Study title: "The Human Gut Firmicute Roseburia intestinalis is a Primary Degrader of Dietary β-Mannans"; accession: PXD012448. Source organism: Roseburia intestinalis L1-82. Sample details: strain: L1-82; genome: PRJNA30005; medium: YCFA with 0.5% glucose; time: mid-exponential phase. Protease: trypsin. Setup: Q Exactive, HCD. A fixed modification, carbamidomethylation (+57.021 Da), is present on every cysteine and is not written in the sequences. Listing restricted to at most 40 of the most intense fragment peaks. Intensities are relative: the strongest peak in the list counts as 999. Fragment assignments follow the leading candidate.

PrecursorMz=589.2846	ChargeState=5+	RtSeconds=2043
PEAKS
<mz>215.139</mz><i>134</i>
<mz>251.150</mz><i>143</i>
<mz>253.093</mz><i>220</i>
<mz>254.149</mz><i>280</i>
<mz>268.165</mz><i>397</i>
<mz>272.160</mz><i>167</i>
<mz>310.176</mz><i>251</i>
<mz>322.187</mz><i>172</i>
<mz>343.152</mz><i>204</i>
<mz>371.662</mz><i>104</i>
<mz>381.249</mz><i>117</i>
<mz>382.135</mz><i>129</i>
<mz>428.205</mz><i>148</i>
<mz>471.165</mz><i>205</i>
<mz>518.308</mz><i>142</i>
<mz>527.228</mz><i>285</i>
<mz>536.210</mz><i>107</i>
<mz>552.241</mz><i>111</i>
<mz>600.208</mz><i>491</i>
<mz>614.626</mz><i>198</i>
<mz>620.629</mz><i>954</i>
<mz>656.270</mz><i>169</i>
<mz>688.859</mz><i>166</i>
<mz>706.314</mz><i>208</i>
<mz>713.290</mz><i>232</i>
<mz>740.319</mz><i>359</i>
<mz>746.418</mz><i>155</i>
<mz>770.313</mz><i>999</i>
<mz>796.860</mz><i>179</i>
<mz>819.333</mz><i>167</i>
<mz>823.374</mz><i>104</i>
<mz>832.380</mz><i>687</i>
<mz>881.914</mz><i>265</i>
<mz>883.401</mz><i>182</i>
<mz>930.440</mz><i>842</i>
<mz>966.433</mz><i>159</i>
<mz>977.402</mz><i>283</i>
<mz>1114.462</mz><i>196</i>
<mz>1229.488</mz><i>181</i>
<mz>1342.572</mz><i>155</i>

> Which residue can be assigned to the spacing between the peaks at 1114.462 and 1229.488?
Observed 115.026, residue mass 115.027, matched to aspartate (D).

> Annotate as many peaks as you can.
310.176 y2 +YK | 527.228 y4 +GC | 656.270 y5 +E | 819.333 y6 +Y | 977.402 y8 +GT | 1114.462 y9 +H | 1229.488 y10 +D | 1342.572 y11 +L | 740.319 y12++ +H | 796.860 y13++ +L | 832.380 y14++ +A | 881.914 y15++ +V | 930.440 y16++ +P | 620.629 y16+++ | 471.165 b4 | 600.208 b5 +E | 713.290 b6 +L | 770.313 b7 +G | 883.401 b8 +I | 823.374 y14-H2O++ | 536.210 b5-CH4SO | 706.314 b7-CH4SO | 966.433 b9-H2O | 215.139 internal-IT | 251.150 internal-LH | 253.093 internal-HD | 254.149 internal-GIT-H2O | 268.165 internal-PVA | 272.160 internal-GIT | 322.187 internal-ALH | 381.249 internal-PVAL | 382.135 internal-HDE | 518.308 internal-PVALH

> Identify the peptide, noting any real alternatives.
1. AM[Oxidation]HDELGITVPVALHLDHGTYEGCYK (almost certain)

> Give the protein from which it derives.
Fructose-1,6-bisphosphate aldolase, class II (fba, C7G5D8), residues 68 to 93.

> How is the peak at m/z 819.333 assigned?
That's y6 at m/z 819.333, in other words the last 6 residues (YEGCYK), charge 1+.

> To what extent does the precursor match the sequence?
Calculation gives m/z 589.2820, hence an error of +4.3 ppm.